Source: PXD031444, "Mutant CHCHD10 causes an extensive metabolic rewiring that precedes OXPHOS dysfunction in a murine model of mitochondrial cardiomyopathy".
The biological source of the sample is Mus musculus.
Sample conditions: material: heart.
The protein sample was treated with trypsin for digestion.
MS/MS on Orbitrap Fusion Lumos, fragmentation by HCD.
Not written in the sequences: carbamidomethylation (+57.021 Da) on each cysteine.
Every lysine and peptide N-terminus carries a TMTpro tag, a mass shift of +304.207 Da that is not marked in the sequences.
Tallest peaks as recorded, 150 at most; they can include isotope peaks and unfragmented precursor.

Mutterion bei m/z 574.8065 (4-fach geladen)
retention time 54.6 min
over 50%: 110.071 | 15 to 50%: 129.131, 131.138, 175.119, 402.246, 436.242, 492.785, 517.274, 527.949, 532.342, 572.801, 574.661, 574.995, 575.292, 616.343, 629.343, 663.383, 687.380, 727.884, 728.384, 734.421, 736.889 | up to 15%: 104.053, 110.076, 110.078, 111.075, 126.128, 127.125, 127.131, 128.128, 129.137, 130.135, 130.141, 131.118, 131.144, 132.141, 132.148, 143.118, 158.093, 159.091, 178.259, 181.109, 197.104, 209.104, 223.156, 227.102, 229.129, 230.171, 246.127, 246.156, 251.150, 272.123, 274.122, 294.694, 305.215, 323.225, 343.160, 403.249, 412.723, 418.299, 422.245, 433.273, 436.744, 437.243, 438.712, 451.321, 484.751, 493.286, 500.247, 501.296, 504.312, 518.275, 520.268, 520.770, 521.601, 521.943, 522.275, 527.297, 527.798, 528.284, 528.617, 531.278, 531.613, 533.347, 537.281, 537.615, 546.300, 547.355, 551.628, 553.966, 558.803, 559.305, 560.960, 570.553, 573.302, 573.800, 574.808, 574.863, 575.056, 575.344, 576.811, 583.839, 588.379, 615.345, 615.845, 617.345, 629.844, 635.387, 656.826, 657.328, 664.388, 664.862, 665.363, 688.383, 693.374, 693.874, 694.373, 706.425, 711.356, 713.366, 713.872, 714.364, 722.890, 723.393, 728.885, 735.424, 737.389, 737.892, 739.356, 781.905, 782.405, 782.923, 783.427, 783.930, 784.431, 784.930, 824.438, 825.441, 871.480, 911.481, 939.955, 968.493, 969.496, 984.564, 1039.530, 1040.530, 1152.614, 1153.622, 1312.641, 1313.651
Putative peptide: INMAHLCIAGSHAVN[Deamidated]GVAR
Estimated confidence: very strong, 99%
Modified residues: deamidation on N15
Monoisotopic mass: 2295.1901 Da
Matched intensity: 80%
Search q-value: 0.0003
Neutral mass: 2295.197 Da
Peaks accounted for: {"175.12": "y1", "246.16": "y2", "402.25": "y4", "517.27": "y5", "616.34": "y6", "687.38": "y7", "824.44": "y8", "412.72": "y8++", "968.49": "y10", "484.75": "y10++", "1039.53": "y11", "520.27": "y11++", "1152.61": "y12", "576.81": "y12++", "1312.64": "y13", "656.83": "y13++", "713.37": "y14++", "781.91": "y15++", "521.60": "y15+++", "939.96": "y18++", "418.30": "b1", "532.34": "b2", "663.38": "b3", "734.42": "b4", "871.48": "b5", "436.24": "b5++", "984.56": "b6", "492.79": "b6++", "572.80": "b7++", "629.34": "b8++", "664.86": "b9++", "693.37": "b10++", "736.89": "b11++", "537.28": "b12+++", "560.96": "b13+++", "158.09": "y1-NH3", "229.13": "y2-NH3", "500.25": "y5-NH3", "727.88": "b11-H2O++", "635.39": "a3", "706.43": "a4", "570.55": "precursor-NH3++++", "574.81": "precursor++++", "181.11": "internal AH-CO", "209.10": "internal AH", "223.16": "internal HL-CO", "246.13": "internal LC-CO", "251.15": "internal HL", "272.12": "internal VN[Deamidated]G", "274.12": "internal LC", "343.16": "internal AVN[Deamidated]G", "104.05": "M immonium", "110.07": "H immonium", "305.22": "intact tag", "126.13": "reporter", "127.13": "reporter", "127.13": "reporter", "128.13": "reporter", "129.13": "reporter", "129.14": "reporter", "130.14": "reporter", "130.14": "reporter", "131.14": "reporter", "131.14": "reporter", "132.14": "reporter", "132.15": "reporter", "111.08": "H immonium M+1", "403.25": "y4 M+1", "436.74": "b5++ M+1", "437.24": "b5++ M+2", "493.29": "b6++ M+1", "518.28": "y5 M+1", "520.77": "y11++ M+1", "533.35": "b2 M+1", "537.62": "b12+++ M+1", "573.30": "b7++ M+1", "573.80": "b7++ M+2", "575.06": "precursor++++ M+1", "617.35": "y6 M+1", "629.84": "b8++ M+1", "657.33": "y13++ M+1", "664.39": "b3 M+1", "665.36": "b9++ M+1", "688.38": "y7 M+1", "693.87": "b10++ M+1", "694.37": "b10++ M+2", "713.87": "y14++ M+1", "728.38": "b11-H2O++ M+1", "728.89": "b11-H2O++ M+2", "735.42": "b4 M+1", "737.39": "b11++ M+1", "737.89": "b11++ M+2", "782.41": "y15++ M+1", "825.44": "y8 M+1", "969.50": "y10 M+1", "1040.53": "y11 M+1", "1153.62": "y12 M+1", "1313.65": "y13 M+1"}